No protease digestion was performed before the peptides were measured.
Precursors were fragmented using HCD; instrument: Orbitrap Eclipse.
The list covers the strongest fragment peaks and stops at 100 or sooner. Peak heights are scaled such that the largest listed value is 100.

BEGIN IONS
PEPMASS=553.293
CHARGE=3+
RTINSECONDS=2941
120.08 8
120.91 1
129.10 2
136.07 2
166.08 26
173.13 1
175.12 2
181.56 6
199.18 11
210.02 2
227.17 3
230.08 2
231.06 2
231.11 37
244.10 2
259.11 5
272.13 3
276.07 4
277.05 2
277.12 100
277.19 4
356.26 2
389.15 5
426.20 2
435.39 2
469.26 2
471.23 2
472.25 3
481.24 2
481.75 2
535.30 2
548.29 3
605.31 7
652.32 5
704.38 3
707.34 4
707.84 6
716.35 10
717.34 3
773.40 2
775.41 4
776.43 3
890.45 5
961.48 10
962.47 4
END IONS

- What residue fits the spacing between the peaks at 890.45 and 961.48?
  Here the gap is 71.03, a match for alanine (A) with its residue mass of 71.04.

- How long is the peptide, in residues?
  15 residues long.

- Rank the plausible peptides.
  LLQDNIADAVAC(+57.02)AKR 0.99

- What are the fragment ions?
  199.18 = a2; 716.35 = y13 2+; 961.48 = y9; 605.31 = y5; 707.84 = y13-NH3 2+; 652.32 = y12 2+; 890.45 = y8; 775.41 = y7; 707.34 = y13-H2O 2+; 227.17 = b2; 704.38 = y6; 481.24 = y9 2+; 175.12 = y1